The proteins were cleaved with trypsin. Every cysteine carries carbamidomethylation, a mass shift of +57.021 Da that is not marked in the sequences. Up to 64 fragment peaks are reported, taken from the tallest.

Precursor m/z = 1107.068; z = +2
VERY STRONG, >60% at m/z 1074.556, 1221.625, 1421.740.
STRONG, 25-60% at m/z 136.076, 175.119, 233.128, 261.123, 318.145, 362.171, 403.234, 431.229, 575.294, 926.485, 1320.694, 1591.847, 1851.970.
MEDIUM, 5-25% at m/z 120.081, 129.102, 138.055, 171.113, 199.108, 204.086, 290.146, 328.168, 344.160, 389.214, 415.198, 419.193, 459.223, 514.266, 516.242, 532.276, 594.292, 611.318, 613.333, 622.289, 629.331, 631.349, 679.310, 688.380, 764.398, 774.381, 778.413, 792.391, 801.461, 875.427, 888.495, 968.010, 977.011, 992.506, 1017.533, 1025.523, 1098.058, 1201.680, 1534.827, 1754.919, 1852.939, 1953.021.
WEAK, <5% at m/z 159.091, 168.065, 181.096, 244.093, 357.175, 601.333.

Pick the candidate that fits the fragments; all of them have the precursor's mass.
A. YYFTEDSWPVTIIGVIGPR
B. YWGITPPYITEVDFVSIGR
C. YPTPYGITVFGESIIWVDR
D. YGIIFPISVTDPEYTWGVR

(C)

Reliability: 99%
What each peak is: 175.119 = y1, 290.146 = y2, 389.214 = y3, 575.294 = y4, 688.380 = y5, 801.461 = y6, 888.495 = y7, 1017.533 = y8, 1074.556 = y9, 1221.625 = y10, 611.318 = y10++, 1320.694 = y11, 1421.740 = y12, 1534.827 = y13, 1591.847 = y14, 1754.919 = y15, 1851.970 = y16, 926.485 = y16++, 1953.021 = y17, 977.011 = y17++, 261.123 = b2, 362.171 = b3, 459.223 = b4, 622.289 = b5, 679.310 = b6, 792.391 = b7, 992.506 = b9, 968.010 = y17-H2O++, 344.160 = b3-H2O, 774.381 = b7-H2O, 875.427 = b8-H2O, 233.128 = a2, 431.229 = a4, 594.292 = a5, 764.398 = a7, 1098.058 = precursor-H2O++, 171.113 = int. GI, 181.096 = int. PT-H2O, 199.108 = int. PT, 318.145 = int. PYG, 419.193 = int. TPYG, 514.266 = int. IWVD, 516.242 = int. PTPYG, 532.276 = int. PYGIT, 629.331 = int. PTPYGI, 631.349 = int. PYGITV, 120.081 = imm(F), 136.076 = imm(Y), 159.091 = imm(W)